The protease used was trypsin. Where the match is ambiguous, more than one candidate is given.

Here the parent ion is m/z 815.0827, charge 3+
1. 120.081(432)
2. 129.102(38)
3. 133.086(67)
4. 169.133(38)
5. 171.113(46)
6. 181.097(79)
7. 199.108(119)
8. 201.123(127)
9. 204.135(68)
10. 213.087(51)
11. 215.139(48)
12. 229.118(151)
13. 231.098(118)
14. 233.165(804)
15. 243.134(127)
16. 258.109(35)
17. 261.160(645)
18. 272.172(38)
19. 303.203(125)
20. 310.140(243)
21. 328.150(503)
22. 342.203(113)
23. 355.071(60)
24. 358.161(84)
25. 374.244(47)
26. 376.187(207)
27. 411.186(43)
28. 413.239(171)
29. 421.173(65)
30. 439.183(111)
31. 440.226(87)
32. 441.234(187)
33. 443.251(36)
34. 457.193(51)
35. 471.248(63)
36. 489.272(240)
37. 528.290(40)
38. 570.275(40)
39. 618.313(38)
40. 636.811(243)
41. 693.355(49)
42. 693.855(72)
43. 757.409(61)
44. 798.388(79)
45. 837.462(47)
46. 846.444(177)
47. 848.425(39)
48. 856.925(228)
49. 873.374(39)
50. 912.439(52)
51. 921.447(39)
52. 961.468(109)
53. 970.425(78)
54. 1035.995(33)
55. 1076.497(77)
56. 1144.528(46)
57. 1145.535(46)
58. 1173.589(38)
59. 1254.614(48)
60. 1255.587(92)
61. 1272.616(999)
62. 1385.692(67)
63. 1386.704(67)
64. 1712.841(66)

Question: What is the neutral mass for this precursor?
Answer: Taking the proton mass 1.00728 off the m/z and then multiplying by 3 gives 2442.226 Da.

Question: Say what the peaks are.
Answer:
- imm(F), 120.08
- y1-H2O, 129.10
- internal PT-CO, 171.11
- internal PT-H2O, 181.10
- internal PT, 199.11
- internal LD-CO, 201.12
- y2, 204.14
- internal TE-H2O, 213.09
- internal IE-CO, 215.14
- internal LD, 229.12
- internal TE, 231.10
- a2, 233.17
- internal IE, 243.13
- b2, 261.16
- y3, 303.20
- internal EPT-H2O, 310.14
- internal EPT, 328.15
- internal LDI, 342.20
- internal DIE, 358.16
- b3, 374.24
- internal FLD, 376.19
- internal IEPT, 441.23
- internal EPTE, 457.19
- internal LDIE, 471.25
- b4, 489.27
- y12++, 636.81
- y13++, 693.36
- y13++ iso1, 693.86
- y8, 846.44
- y16++, 856.93
- y17-H2O++, 912.44
- y17++, 921.45
- y9, 961.47
- y10, 1076.50
- y12-H2O, 1254.61
- y12-NH3, 1255.59
- y12, 1272.62
- y13, 1385.69
- y13 iso1, 1386.70
- y16, 1712.84

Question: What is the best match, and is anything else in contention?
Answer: LFLDIEPTEIPVDDTGRNDVGK
Estimated probability: 0.99

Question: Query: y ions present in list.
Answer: y2, y3, y8, y9, y10, y12, y13, y16 and y17.

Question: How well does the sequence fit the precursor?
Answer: m/z (calc) = 815.0832; error = -0.6 ppm.